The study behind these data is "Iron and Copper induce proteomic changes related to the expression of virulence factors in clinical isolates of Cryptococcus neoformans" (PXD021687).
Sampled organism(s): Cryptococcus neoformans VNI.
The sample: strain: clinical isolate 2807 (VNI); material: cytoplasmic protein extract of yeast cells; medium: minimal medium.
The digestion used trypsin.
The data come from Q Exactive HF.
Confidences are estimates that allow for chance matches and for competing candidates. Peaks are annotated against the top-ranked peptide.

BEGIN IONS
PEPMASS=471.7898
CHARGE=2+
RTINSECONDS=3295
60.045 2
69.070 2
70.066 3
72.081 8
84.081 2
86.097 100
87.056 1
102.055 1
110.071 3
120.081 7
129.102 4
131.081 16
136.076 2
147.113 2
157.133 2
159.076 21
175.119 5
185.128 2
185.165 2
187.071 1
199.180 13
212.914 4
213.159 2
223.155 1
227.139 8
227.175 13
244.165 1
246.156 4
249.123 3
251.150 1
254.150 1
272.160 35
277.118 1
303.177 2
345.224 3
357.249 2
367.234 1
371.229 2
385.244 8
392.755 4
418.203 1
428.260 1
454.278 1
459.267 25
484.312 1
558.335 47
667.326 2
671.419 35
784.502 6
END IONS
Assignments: 175.119 y1, 246.156 y2, 345.224 y3, 459.267 y4, 558.335 y5, 671.419 y6, 784.502 y7, 392.755 y7 2+, 159.076 b2, 272.160 b3, 385.244 b4, 484.312 b5, 254.150 b3-H2O, 367.234 b4-H2O, 60.045 a1, 131.081 a2, 244.165 a3, 357.249 a4, 157.133 internal AI-CO, 185.128 internal AI, 185.165 internal LV-CO, 199.180 internal IL-CO, 213.159 internal LV, 227.175 internal IL, 72.081 V immonium, 86.097 L/I immonium, 87.056 N immonium
Putative peptide: SAILVNVAR
Estimated confidence: 0.99
Modifications: none
Molecular formula: C41H75N13O12
Monoisotopic mass: 941.5658 Da
Error: -0.8 ppm
Intensity explained: 87%
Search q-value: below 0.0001
Organism: Cryptococcus neoformans
Stretches of unproven order: S1-A2